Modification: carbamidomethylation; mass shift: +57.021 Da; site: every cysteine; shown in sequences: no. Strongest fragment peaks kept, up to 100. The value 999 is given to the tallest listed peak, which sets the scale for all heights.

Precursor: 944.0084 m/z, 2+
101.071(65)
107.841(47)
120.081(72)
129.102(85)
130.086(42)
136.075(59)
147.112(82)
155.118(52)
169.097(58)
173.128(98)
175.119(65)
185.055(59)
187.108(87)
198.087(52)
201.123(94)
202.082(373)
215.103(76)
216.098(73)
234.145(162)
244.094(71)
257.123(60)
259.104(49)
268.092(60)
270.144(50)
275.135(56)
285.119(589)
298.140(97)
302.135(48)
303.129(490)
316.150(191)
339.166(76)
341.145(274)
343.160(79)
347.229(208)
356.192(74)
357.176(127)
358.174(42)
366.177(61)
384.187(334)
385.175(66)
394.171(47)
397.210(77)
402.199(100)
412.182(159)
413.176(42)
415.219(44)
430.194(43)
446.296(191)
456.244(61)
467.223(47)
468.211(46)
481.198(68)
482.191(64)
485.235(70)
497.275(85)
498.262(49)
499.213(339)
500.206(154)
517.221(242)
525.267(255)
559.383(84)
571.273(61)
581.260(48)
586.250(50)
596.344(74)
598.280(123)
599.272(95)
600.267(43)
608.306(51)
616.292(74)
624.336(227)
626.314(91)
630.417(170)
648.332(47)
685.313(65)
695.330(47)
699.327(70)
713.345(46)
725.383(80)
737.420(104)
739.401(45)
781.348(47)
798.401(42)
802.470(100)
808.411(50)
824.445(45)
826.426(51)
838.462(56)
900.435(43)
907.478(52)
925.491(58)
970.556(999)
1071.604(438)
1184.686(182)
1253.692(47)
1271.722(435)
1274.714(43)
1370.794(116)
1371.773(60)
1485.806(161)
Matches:
1) SNTVDVSLTPAGDALVLSK [99%]
Modifications: none | Elemental formula: C81H139N21O30 | Monoisotopic mass: 1885.9997 Da | Error: +1.4 ppm | Intensity explained: 72% | Backbone bonds with an ion: 15 of 18 | Observed mass: 1886.002 Da
Peak identities: y1+ at 147.112; y2+ at 234.145; y3+ at 347.229; y4+ at 446.296; y5+ at 559.383; y6+ at 630.417; y8+ at 802.470; y10+ at 970.556; y11+ at 1071.604; y12+ at 1184.686; y13+ at 1271.722; y14+ at 1370.794; y15+ at 1485.806; b2+ at 202.082; b3+ at 303.129; b4+ at 402.199; b5+ at 517.221; b6+ at 616.292; y1-H2O+ at 129.102; y1-NH3+ at 130.086; b2-NH3+ at 185.055; b3-H2O+ at 285.119; b4-H2O+ at 384.187; b4-NH3+ at 385.175; b5-H2O+ at 499.213; b6-H2O+ at 598.280; b6-NH3+ at 599.272; b7-H2O+ at 685.313; b8-H2O+ at 798.401; b9-NH3+ at 900.435; a3+ at 275.135; internal PA at 169.097; internal TV-CO at 173.128; internal VS at 187.108; internal NT-H2O at 198.087; internal TV at 201.123; internal VD at 215.103; internal NT at 216.098; internal AGD at 244.094; internal TPA at 270.144; internal TVD-H2O at 298.140; internal DVS at 302.135; internal TVD at 316.150; internal PAGD at 341.145; internal GDAL at 357.176; internal PAGDA at 412.182; internal TVDV at 415.219; internal NTVD at 430.194; internal PAGDAL at 525.267

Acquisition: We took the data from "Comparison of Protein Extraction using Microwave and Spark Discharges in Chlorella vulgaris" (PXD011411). Sample source (organism): Chlorella vulgaris. Protein digestion was performed with trypsin. Acquired on Q Exactive with HCD.